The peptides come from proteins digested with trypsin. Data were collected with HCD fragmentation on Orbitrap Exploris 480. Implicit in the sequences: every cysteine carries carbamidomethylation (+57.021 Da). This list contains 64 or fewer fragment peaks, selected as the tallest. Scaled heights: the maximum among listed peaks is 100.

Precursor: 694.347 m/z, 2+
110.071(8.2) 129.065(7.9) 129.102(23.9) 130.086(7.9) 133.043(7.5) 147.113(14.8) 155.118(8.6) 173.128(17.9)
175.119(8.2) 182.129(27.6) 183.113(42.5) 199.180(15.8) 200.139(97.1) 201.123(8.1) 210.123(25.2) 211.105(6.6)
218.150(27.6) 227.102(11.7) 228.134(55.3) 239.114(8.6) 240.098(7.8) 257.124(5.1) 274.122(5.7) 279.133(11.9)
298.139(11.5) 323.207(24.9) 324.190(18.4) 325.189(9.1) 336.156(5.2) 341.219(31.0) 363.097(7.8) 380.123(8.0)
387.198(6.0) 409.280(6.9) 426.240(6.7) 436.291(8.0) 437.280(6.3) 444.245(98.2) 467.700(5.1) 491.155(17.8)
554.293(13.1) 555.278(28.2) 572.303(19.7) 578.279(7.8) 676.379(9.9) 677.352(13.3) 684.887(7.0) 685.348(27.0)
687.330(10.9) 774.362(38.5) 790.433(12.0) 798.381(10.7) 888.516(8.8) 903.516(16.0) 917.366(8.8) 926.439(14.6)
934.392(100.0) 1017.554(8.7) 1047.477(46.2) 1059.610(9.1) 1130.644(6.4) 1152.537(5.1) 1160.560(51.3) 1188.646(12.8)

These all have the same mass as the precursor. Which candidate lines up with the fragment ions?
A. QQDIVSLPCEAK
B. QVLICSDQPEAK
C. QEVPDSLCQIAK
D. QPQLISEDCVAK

Candidate B: QVLICSDQPEAK.

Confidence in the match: secure
Annotated peaks: 934.39 is y8; 444.25 is y4; 200.14 is a2; 228.13 is b2; 1160.56 is y10; 1047.48 is y9; 774.36 is y7; 341.22 is b3; 555.28 is y5-NH3; 218.15 is y2; 685.35 is precursor-H2O^2; 210.12 is b2-H2O; 323.21 is b3-H2O; 129.10 is y1-H2O; 572.30 is y5; 324.19 is b3-NH3; 491.16 is int. CSDQ; 147.11 is y1; 926.44 is b8-H2O; 554.29 is y5-H2O; 227.10 is int. PE; 298.14 is int. PEA; 687.33 is y6; 798.38 is b7-H2O; 917.37 is y8-NH3; 201.12 is y2-NH3; 436.29 is b4-H2O; 130.09 is y1-NH3; 363.10 is int. CSD; 133.04 is immonium C(cam); 211.11 is b2-NH3; 437.28 is b4-NH3; 274.12 is int. IC; 467.70 is y8^2; 1152.54 is b10-H2O
Probable co-eluting peptide: TVEGVLIVHEHR [z=2] - 175.12 is y1; 578.28 is y4; 790.43 is y6; 903.52 is y7; 1059.61 is y9; 1188.65 is y10